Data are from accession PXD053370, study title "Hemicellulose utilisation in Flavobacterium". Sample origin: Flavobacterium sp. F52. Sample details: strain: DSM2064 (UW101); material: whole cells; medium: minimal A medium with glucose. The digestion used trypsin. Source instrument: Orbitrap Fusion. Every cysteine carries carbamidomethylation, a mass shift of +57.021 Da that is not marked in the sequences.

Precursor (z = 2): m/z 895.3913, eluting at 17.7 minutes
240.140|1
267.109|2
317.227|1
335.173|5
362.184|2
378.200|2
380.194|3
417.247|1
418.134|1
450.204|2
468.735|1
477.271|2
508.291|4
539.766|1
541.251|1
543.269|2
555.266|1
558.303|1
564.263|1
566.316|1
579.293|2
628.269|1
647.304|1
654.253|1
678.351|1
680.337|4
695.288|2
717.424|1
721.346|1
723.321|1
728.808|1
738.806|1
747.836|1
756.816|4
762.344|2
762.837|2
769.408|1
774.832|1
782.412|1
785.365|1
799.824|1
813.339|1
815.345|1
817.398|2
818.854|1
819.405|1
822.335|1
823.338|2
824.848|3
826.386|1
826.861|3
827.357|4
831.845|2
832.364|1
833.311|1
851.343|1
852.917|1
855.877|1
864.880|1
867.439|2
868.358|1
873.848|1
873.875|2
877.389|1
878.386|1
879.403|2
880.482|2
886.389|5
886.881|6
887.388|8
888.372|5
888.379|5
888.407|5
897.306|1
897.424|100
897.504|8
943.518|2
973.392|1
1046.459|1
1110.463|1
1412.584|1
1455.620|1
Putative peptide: HELKGDHFMMNDGMK
Certainty: 0.99
PTMs: none; Molecular formula: C75H116N22O23S3; Cleavages seen: 11 of 14; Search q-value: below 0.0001; Observed mass: 1788.768 Da
Peak labels: [(335.17, "y3 +GMK"), (450.20, "y4 +D"), (695.29, "y6 +MN"), (973.39, "y8 +FM"), (1110.46, "y9 +H"), (762.34, "y13(2+)"), (826.86, "y14(2+) +E"), (267.11, "b2 +HE"), (380.19, "b3 +L"), (508.29, "b4 +K"), (680.34, "b6 +GD"), (817.40, "b7 +H"), (1455.62, "b12"), (756.82, "b13(2+) +G"), (822.34, "b14(2+) +M"), (362.18, "b3-H2O"), (813.34, "b14-H2O(2+)"), (886.39, "prec-H2O(2+)"), (886.88, "prec-NH3(2+)"), (827.36, "y14(2+) iso1"), (887.39, "prec-NH3(2+) iso1")]